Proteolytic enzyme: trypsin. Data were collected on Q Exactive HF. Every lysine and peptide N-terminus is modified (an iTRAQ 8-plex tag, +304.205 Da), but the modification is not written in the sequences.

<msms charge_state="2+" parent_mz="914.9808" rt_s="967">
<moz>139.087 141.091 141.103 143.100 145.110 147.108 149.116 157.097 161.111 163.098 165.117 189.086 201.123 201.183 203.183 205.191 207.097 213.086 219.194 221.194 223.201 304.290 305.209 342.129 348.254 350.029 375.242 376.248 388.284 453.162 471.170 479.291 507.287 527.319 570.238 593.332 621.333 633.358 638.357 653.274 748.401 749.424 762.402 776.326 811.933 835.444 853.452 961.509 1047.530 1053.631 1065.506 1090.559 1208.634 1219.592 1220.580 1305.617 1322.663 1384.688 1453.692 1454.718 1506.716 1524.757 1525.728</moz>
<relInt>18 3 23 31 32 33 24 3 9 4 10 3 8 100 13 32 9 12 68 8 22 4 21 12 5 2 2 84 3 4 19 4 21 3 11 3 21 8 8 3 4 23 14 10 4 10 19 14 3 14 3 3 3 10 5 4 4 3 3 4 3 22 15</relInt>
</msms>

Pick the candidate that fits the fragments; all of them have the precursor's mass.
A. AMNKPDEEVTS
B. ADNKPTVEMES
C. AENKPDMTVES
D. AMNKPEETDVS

It's A: AMNKPDEEVTS.

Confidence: secure, 99%
Matched peaks: 207.097: y2 +TS | 776.326: y7 | 1208.634: y8 +K | 1322.663: y9 +N | 1453.692: y10 +M | 376.248: b1 +A | 507.287: b2 +M | 621.333: b3 +N | 1053.631: b4 +K | 633.358: b6 2+ +PD | 762.402: b8 2+ +EE | 811.933: b9 2+ +V | 189.086: y2-H2O | 853.452: b10-H2O 2+ | 348.254: a1 | 479.291: a2 | 593.332: a3 | 342.129: internal PDE | 471.170: internal PDEE | 570.238: internal PDEEV | 305.209: intact tag